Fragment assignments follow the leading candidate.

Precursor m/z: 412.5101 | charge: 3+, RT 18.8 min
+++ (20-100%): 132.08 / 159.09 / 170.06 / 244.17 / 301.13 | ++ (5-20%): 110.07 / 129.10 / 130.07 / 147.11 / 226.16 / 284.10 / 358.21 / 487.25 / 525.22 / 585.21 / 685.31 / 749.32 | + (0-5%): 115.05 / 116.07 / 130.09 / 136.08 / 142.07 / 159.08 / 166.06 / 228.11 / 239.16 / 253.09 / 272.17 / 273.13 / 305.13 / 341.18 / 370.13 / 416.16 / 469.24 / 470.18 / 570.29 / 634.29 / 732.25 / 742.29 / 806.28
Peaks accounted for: 147.11 y1, 244.17 y2, 358.21 y3, 487.25 y4, 634.29 y5, 749.32 y6, 525.22 y8++, 129.10 y1-H2O, 130.09 y1-NH3, 226.16 y2-H2O, 341.18 y3-NH3, 469.24 y4-H2O, 570.29 y5-CH4SO, 685.31 y6-CH4SO, 416.16 int. YHD, 110.07 immonium H, 136.08 immonium Y, 159.09 immonium W
Best hit: WYHDM(+15.99)ENPK
Estimated probability: 99%
Lower-ranked matches: none
Modifications: oxidation on M5
Formula: C55H74N14O17S
Calculated mass: 1234.5077 Da
Error: +0.6 ppm
Matched intensity: 41%
Bond coverage: 7 of 8
Species: Homo sapiens
Precursor neutral mass: 1234.508 Da
Order not shown by the fragments: Y2-H3

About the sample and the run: The sample comes from Homo sapiens. Fragment ions were generated by HCD.